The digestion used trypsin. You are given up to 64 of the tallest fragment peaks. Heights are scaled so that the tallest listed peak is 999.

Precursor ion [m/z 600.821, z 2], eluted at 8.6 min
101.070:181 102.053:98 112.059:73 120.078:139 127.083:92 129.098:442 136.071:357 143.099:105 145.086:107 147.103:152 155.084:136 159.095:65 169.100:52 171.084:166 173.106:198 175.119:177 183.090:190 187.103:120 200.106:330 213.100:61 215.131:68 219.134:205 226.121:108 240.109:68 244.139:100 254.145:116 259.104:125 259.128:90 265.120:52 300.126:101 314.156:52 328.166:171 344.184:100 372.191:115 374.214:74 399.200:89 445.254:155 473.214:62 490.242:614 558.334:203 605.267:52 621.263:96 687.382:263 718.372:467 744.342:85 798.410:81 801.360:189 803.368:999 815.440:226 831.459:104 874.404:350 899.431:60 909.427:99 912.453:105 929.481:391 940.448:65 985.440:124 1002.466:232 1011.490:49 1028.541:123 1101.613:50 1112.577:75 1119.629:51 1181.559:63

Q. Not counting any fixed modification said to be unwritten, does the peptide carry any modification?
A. No modifications to list.

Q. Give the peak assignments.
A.
- y1 +R, 175.119
- y3 +QA, 374.214
- y4 +A, 445.254
- y5 +L, 558.334
- y6 +E, 687.382
- y7 +Q, 815.440
- y8 +N, 929.481
- y9 +V, 1028.541
- y7-NH3, 798.410
- y8-NH3, 912.453
- y10-NH3, 1112.577
- b2-H2O, 155.084
- b3-H2O, 254.145
- Imm-Q, 101.070

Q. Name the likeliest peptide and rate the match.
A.
* ATVNQELAQAR, probability 0.99

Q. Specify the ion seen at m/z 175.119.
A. Ion y1 is the peak at m/z 175.119: the last residue (R), charge 1+.

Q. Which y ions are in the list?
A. y1, y3, y4, y5, y6, y7, y8 and y9.

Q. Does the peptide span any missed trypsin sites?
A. No missed cleavages.